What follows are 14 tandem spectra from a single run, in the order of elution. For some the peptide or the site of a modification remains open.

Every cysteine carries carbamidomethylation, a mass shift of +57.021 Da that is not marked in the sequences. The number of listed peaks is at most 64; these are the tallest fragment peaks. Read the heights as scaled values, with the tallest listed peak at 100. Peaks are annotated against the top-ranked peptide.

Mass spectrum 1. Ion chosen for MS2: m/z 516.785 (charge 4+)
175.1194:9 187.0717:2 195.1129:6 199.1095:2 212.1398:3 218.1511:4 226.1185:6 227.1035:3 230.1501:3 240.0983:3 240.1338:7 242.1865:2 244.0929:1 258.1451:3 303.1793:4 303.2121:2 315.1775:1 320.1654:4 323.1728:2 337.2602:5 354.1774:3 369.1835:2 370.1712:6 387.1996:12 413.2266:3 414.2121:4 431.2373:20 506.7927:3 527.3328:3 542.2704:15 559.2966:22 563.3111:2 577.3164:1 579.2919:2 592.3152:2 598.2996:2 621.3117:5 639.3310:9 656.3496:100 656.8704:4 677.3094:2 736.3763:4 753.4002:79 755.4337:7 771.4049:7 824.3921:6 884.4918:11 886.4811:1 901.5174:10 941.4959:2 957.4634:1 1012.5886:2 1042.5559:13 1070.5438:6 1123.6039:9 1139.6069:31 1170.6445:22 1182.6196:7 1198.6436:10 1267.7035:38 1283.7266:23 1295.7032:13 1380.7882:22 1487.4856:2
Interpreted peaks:
y1 +R: 175.1194
y2 +Q: 303.1793
y3 +Q: 431.2373
y4 +Q: 559.2966
y3-H2O: 413.2266
y3-NH3: 414.2121
y4-NH3: 542.2704
Peptide call: ERLRPPSTNVARQQQQR
Assignment confidence: 75%
Measured neutral mass: 2063.111 Da

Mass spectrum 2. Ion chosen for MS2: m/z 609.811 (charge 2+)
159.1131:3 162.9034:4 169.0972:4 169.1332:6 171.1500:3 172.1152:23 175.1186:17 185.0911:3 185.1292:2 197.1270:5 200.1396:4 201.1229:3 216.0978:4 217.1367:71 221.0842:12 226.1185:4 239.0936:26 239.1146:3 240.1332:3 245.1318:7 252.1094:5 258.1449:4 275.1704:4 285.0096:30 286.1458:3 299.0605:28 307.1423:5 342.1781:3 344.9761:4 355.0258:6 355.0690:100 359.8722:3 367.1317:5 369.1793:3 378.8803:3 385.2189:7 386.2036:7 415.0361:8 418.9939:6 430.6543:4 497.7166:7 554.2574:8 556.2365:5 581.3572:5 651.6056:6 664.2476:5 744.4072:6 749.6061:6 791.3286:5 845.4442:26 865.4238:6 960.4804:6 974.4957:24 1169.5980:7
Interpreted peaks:
y2 +QK: 275.1704
y6: 744.4072
y7 +T: 845.4442
y8 +E: 974.4957
b2 +ML: 245.1318
y2-NH3: 258.1449
y3-H2O: 385.2189
y3-NH3: 386.2036
a2: 217.1367
internal NNL: 342.1781
Peptide call: MLETNNLQQK
Assignment confidence: 80%
Measured neutral mass: 1217.607 Da

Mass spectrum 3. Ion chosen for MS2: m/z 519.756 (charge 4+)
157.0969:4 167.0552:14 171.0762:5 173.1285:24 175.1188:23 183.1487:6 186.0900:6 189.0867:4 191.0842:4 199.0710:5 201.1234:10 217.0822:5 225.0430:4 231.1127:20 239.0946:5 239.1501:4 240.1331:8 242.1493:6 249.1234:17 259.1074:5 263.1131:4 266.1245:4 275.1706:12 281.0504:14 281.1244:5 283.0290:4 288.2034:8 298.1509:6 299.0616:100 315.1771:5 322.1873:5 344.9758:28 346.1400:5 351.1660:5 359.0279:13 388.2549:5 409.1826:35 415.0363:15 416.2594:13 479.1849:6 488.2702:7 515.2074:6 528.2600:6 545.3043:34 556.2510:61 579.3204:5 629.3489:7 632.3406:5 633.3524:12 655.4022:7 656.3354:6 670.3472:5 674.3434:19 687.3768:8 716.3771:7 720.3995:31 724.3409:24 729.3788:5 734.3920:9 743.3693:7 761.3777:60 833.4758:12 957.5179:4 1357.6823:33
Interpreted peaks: -
Peptide call: unknown
Measured neutral mass: 2074.995 Da

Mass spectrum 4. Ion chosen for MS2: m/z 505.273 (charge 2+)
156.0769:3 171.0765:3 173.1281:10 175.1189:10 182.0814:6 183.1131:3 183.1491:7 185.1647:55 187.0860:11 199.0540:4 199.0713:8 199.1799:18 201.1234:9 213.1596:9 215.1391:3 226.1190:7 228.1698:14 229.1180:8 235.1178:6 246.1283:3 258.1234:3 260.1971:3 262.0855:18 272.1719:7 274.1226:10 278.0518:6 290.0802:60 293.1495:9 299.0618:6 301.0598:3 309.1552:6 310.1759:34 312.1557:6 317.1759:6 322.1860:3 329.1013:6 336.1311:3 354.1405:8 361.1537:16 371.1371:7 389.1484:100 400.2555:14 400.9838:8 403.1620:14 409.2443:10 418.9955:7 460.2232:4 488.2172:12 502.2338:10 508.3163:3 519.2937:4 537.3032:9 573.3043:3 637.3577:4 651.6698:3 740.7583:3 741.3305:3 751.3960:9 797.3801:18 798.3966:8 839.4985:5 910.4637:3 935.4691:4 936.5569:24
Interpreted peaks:
y2 +YK: 310.1759
y3 +V: 409.2443
y4 +V: 508.3163
b3 +DCL: 389.1484
b4 +L: 502.2338
y2-NH3: 293.1495
b3-H2O: 371.1371
a3: 361.1537
Peptide call: DCLLVVYK
Assignment confidence: 40%
Measured neutral mass: 1008.531 Da

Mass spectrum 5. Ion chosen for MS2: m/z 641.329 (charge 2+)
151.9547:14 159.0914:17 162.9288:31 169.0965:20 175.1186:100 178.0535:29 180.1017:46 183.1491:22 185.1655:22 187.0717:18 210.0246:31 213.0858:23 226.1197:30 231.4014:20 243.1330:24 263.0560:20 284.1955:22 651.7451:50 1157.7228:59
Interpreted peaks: -
Peptide call: no reliable match
Measured neutral mass: 1280.643 Da

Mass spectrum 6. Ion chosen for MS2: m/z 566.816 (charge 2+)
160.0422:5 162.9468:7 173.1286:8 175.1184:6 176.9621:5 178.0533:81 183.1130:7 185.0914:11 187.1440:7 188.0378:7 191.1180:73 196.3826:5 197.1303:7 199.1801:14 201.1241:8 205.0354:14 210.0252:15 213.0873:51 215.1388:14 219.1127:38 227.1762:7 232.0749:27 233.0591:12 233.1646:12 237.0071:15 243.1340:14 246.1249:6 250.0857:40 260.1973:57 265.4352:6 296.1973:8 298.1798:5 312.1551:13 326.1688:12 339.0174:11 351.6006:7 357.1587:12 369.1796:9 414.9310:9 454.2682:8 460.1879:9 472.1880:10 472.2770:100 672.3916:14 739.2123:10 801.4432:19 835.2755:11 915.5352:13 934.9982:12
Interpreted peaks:
y2 +IK: 260.1973
y4 +PD: 472.2770
y6 +SL: 672.3916
y7 +E: 801.4432
b2 +AF: 219.1127
y4-H2O: 454.2682
a2: 191.1180
internal LPD: 326.1688
Peptide call: AFLESLPDIK
Assignment confidence: 80%
Measured neutral mass: 1131.617 Da

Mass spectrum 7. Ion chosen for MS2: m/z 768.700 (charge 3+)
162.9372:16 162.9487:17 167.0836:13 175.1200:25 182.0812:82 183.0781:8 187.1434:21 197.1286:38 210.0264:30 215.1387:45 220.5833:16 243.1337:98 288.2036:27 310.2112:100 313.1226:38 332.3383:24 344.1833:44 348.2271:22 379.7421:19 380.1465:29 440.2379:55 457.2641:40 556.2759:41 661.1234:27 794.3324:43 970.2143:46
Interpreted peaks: -
Peptide call: not identified
Measured neutral mass: 2303.078 Da

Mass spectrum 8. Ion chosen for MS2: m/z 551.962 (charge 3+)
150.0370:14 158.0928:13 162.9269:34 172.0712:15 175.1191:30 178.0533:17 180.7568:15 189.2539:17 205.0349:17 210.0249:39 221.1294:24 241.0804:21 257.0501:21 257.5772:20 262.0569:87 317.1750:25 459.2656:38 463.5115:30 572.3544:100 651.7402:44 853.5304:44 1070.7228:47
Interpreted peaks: -
Peptide call: unknown
Measured neutral mass: 1652.864 Da

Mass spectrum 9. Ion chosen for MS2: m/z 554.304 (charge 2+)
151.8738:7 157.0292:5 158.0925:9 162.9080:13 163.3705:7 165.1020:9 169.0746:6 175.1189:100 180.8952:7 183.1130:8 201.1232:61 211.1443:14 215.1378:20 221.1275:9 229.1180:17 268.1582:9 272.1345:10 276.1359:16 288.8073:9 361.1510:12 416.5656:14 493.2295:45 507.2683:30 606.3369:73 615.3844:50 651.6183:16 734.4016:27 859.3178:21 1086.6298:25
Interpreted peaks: -
Peptide call: no reliable match
Measured neutral mass: 1106.593 Da

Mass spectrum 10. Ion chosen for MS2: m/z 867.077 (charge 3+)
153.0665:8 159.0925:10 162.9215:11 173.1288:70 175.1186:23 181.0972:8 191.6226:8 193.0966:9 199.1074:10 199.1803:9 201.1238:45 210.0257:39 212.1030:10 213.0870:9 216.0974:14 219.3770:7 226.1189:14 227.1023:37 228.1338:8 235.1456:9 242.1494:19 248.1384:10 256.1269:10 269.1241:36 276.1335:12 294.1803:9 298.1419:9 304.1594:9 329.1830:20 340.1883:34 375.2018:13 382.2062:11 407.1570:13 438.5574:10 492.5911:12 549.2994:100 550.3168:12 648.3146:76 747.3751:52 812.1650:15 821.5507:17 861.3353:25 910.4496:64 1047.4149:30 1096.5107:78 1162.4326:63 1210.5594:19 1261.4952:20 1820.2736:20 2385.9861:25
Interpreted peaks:
y1 +R: 175.1186
y2 +E: 304.1594
y5 +NMV: 648.3146
y6 +V: 747.3751
y7 +Y: 910.4496
y9 +GE: 1096.5107
y10 +N: 1210.5594
a2: 199.1803
internal APE: 298.1419
internal LQS: 329.1830
internal PEI: 340.1883
internal GYDA: 407.1570
Peptide call: ILQSAPEIGYDAMNGEYVNMVER
Assignment confidence: 90%
Mods: none; Measured neutral mass: 2598.209 Da; Order taken from the database: I1-M13, G15-E16, N19-V21

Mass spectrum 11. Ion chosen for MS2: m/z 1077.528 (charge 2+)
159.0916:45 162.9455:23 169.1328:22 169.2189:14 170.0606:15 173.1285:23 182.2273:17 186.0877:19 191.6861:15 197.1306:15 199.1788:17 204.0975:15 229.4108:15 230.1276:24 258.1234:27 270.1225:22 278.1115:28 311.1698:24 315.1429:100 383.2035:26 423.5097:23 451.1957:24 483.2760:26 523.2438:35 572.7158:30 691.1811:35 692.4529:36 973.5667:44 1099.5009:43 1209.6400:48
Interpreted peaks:
y4: 523.2438
y9: 1099.5009
b2 +WA: 258.1234
b3 +G: 315.1429
a2: 230.1276
Imm-W: 159.0916
Peptide call: WAGLSIGQEIEVANYNFDK
Assignment confidence: 60%
Measured neutral mass: 2153.041 Da

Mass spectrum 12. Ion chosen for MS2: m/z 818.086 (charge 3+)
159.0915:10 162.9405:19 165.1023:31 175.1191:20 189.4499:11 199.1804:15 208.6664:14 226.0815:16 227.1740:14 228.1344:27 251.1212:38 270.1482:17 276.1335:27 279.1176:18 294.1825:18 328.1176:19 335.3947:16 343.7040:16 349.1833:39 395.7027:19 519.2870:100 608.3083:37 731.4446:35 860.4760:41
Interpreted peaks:
y1 +R: 175.1191
y3 +SS: 349.1833
y5 +GI: 519.2870
y7 +VL: 731.4446
y8 +E: 860.4760
b2 +MF: 279.1176
a2: 251.1212
internal IL-CO: 199.1804
internal IL: 227.1740
internal LN: 228.1344
internal FAG: 276.1335
Peptide call: MFAGVSSILLNEDNTEVLGISSR
Assignment confidence: 90%
Mods: none; Measured neutral mass: 2451.236 Da; Order taken from the database: M1-F2, A3-T15, V17-L18, G19-I20

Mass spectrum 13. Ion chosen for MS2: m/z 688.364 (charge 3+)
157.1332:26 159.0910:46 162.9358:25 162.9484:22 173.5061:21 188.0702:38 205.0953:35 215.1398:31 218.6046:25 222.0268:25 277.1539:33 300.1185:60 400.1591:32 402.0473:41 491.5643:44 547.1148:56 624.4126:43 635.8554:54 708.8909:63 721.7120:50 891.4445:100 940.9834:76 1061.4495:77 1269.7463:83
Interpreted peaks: -
Peptide call: not identified
Measured neutral mass: 2062.070 Da

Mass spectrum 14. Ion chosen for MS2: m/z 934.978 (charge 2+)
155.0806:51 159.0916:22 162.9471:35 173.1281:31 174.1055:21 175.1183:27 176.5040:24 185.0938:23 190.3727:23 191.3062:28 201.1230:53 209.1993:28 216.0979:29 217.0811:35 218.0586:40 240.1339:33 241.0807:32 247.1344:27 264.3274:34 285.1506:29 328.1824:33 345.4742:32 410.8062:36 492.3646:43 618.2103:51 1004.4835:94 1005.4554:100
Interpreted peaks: -
Peptide call: unknown
Measured neutral mass: 1867.941 Da

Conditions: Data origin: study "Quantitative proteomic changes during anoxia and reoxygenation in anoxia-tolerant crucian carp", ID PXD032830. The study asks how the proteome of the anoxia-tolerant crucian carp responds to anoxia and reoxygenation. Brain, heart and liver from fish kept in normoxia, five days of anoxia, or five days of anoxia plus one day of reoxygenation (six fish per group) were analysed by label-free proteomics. Tissue lysis, acetone precipitation, reduction and alkylation, trypsin digestion, ZipTip C18 cleanup; nano-LC on a 50 cm PepMap C18 column with a Q Exactive, data-dependent top-10 HCD, label-free quantification. Conditions of this sample: organism: Carassius carassius. enzyme=trypsin. Acquired on Q Exactive.